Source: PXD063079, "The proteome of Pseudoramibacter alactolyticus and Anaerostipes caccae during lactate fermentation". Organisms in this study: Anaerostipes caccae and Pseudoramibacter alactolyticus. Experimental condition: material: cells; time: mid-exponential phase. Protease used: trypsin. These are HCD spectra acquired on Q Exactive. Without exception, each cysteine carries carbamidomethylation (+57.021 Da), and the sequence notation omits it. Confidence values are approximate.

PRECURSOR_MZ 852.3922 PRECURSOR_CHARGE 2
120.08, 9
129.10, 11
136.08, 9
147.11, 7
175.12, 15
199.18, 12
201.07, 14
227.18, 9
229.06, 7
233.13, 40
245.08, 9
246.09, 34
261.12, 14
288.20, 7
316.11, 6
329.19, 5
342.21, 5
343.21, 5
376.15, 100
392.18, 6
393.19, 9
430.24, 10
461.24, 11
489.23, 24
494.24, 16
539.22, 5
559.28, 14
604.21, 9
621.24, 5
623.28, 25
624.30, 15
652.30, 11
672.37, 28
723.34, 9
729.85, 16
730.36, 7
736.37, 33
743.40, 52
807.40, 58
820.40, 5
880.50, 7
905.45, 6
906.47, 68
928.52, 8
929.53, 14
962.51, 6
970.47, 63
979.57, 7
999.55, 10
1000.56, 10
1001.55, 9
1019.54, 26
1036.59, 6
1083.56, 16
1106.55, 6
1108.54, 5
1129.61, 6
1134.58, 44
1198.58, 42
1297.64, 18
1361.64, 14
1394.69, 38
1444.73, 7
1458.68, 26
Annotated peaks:
m/z 175.12: y1
m/z 393.19: y3
m/z 494.24: y4
m/z 623.28: y5
m/z 736.37: y6
m/z 807.40: y7
m/z 970.47: y8
m/z 1083.56: y9
m/z 1198.58: y10
m/z 1361.64: y11
m/z 1458.68: y12
m/z 729.85: y12++
m/z 246.09: b2
m/z 621.24: b5
m/z 329.19: y3-CH4SO
m/z 430.24: y4-CH4SO
m/z 559.28: y5-CH4SO
m/z 672.37: y6-CH4SO
m/z 743.40: y7-CH4SO
m/z 906.47: y8-CH4SO
m/z 1134.58: y10-CH4SO
m/z 1297.64: y11-CH4SO
m/z 1394.69: y12-CH4SO
m/z 229.06: b2-NH3
m/z 604.21: b5-NH3
m/z 820.40: p-CH4SO++
m/z 376.15: PYD internal
m/z 392.18: YDL internal
m/z 489.23: PYDL internal
m/z 652.30: PYDLY internal
m/z 136.08: immonium Y
Leading candidate: MNPYDLYALETAM[Oxidation]R - firm
Monoisotopic mass: 1702.7695 Da; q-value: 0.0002; Protein: Electron transfer flavoprotein small subunit (ANACAC_01351, B0MCQ9); Precursor neutral mass: 1702.770 Da; Residues the ladder does not order: M1-N2, A12-M13